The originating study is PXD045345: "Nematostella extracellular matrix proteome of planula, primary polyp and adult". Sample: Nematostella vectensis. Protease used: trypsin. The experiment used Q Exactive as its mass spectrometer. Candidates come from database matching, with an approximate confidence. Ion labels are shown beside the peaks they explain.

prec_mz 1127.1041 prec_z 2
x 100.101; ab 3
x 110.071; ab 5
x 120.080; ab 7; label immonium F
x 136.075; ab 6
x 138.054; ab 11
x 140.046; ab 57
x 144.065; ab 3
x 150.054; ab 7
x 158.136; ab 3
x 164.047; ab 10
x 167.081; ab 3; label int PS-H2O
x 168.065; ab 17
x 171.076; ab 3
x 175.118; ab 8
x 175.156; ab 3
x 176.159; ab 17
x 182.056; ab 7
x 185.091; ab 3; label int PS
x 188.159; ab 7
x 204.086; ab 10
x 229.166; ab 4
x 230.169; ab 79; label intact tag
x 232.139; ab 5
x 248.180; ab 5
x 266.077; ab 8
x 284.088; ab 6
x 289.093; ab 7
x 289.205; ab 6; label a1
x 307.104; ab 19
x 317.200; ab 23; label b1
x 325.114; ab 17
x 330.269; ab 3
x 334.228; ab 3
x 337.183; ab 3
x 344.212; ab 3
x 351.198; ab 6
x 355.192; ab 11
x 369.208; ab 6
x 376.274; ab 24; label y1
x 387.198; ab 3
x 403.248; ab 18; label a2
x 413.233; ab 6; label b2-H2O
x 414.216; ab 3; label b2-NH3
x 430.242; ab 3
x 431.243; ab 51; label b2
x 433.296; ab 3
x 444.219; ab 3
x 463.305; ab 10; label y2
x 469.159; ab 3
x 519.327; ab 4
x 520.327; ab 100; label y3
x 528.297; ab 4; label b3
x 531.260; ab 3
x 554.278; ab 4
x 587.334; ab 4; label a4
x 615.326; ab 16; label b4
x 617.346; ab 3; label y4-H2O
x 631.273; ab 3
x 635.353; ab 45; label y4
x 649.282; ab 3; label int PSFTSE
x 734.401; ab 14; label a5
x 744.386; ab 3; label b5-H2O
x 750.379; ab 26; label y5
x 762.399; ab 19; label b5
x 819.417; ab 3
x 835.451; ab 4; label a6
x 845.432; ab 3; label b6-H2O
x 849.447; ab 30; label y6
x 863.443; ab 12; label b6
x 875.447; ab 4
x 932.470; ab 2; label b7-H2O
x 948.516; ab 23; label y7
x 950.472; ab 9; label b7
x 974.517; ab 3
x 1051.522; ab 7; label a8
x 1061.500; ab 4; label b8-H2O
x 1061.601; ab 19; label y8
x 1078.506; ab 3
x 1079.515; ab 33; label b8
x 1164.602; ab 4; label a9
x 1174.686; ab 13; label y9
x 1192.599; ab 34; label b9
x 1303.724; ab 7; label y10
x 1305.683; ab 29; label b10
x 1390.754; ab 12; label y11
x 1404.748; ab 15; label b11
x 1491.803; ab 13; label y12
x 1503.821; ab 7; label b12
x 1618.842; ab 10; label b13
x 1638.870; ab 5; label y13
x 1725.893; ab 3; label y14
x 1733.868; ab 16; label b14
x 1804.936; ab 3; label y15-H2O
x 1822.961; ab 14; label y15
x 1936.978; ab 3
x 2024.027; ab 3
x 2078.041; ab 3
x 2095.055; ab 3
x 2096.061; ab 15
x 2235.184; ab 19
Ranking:
1. [TMT6plex]-SNPSFTSEIIVVDDGSK[TMT6plex]	99%
Modified residues: a TMT 6/10/11-plex tag on the N-terminus and a TMT 6/10/11-plex tag on K17
Molecular formula: C93[13C]8H163N21[15N]2O34
Precursor error: -0.2 ppm
Explained intensity: 69%
Cleavages seen: 16 of 16
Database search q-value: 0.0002
Taxon: Nematostella vectensis
Precursor neutral mass: 2252.194 Da
Residues whose order the peaks leave open: none